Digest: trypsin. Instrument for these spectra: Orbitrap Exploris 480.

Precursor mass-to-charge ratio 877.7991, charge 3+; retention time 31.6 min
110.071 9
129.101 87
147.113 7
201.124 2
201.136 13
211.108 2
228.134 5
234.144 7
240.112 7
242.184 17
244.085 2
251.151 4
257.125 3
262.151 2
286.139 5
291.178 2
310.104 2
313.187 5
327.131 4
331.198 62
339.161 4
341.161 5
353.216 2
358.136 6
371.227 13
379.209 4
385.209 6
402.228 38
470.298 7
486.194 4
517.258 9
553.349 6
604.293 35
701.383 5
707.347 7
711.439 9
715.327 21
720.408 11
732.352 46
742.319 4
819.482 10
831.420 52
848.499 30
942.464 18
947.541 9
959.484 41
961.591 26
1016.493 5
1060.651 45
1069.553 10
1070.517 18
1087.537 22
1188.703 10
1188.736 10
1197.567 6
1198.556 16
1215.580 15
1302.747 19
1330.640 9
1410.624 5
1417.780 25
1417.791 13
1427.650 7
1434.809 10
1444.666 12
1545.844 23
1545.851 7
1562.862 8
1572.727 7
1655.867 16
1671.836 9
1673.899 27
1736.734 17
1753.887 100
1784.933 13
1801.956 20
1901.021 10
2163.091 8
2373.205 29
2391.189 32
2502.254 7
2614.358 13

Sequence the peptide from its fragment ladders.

In neutral form, the 3+ precursor at m/z 877.7991 has a mass of 2630.375 Da.

Take water plus a proton (19.018) as the start and read the y series from the C-terminus:
y1 147.113: +128.095 = K
y2 234.144: +87.031 = S
y3 331.198: +97.054 = P
y 517.258: +186.060 = perhaps W, or A + D, or E + G (order unknown)
y 604.293: +87.035 = S
y 732.352: +128.059 = Q
y 831.420: +99.068 = V
y 959.484: +128.064 = Q
y 1087.537: +128.053 = Q
Subtracting the last y ion from MH+: 1543.85 = an open gap

b series | from N-terminus | start H+ (1.007):
b2 242.184: +241.177 = perhaps K + L/I (order unknown)
b3 371.227: +129.043 = E
b4 470.298: +99.071 = V
b6 711.439: +241.141 = perhaps L/I + Q (order unknown)
b7 848.499: +137.060 = H
b8 961.591: +113.092 = L/I
b9 1060.651: +99.060 = V
b10 1188.703: +128.052 = Q
b11 1302.747: +114.044 = N

b 1302.747 plus y 1087.537 differs from the neutral mass plus two protons by 242.11 = perhaps N + Q (order unknown)

These singly charged ions give only part of the sequence: <241.177>EV<241.141>HLVQN<242.11>QQVQS<186.060>PSK. Mass does not tell L from I, so L stands for either.

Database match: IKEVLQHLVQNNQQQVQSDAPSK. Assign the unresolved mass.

- IK: calculated 241.179, observed 241.177
- LQ: calculated 241.143, observed 241.141
- NQ: calculated 242.102, observed 242.11
- DA: calculated 186.064, observed 186.060
Whole peptide: calculated 2630.378 Da, measured 2630.375.

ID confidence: 0.99
Assigned peaks: immonium H at 110.071; y1-H2O at 129.101; y1 at 147.113; internal-VQ at 228.134; y2 at 234.144; b2 at 242.184; internal-HL at 251.151; internal-QQ at 257.125; y3-H2O at 313.187; y3 at 331.198; b3-H2O at 353.216; b3 at 371.227; internal-LQH at 379.209; y4-NH3 at 385.209; b4 at 470.298; y5 at 517.258; y6 at 604.293; b6 at 711.439; y7-NH3 at 715.327; y7 at 732.352; y8 at 831.420; b7 at 848.499; y9 at 959.484; b8 at 961.591; y18-NH3^2+ at 1016.493; b9 at 1060.651; y10-NH3 at 1070.517; y10 at 1087.537; b10 at 1188.703; b11 at 1302.747